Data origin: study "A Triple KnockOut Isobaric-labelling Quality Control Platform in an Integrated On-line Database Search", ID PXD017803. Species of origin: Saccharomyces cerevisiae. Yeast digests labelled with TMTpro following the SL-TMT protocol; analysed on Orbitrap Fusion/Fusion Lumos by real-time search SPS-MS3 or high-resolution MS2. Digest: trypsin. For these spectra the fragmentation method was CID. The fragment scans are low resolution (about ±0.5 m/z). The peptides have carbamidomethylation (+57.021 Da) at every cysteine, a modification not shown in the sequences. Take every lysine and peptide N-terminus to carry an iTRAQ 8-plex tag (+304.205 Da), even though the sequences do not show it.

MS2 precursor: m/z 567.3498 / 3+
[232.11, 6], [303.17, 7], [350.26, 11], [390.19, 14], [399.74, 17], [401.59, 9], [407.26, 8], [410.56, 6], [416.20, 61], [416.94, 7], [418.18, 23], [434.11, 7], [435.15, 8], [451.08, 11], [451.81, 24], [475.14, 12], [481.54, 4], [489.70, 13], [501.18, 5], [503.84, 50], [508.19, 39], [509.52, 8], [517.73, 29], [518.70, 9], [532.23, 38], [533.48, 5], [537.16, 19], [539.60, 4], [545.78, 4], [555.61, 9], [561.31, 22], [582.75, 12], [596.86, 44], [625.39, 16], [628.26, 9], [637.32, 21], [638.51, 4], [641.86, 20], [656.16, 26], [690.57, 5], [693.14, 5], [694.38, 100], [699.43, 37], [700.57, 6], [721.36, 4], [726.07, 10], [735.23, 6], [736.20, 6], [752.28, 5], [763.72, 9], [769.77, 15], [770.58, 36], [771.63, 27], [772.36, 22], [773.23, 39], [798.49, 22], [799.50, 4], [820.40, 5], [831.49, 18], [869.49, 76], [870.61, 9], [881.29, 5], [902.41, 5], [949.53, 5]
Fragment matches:
399.74  b5++
407.26  y5-H2O++
416.20  y5++
418.18  b1
435.15  b6++
451.81  y6++
501.18  y7++
503.84  b7++
508.19  y2
532.23  b8++
537.16  y8++
561.31  precursor-H2O+++
596.86  b9++
625.39  b10++
628.26  b3
637.32  y3
638.51  y3 M+1
641.86  y10++
694.38  y4
699.43  b4
700.57  b4 M+1
798.49  b5
799.50  b5 M+1
831.49  y5
869.49  b6
870.61  b6 M+1
902.41  y6
Best candidate: LPIAVAHGEGK
Probability correct: 99%
Runners-up: -
Chemical formula: C63[13C]14H130N20[15N]2O20; Calculated mass: 1699.0242 Da; Mass error: +2.0 ppm; Cleavages seen: 9 of 10; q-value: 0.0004; Taxon: Saccharomyces cerevisiae; Residues whose order the peaks leave open: P2-I3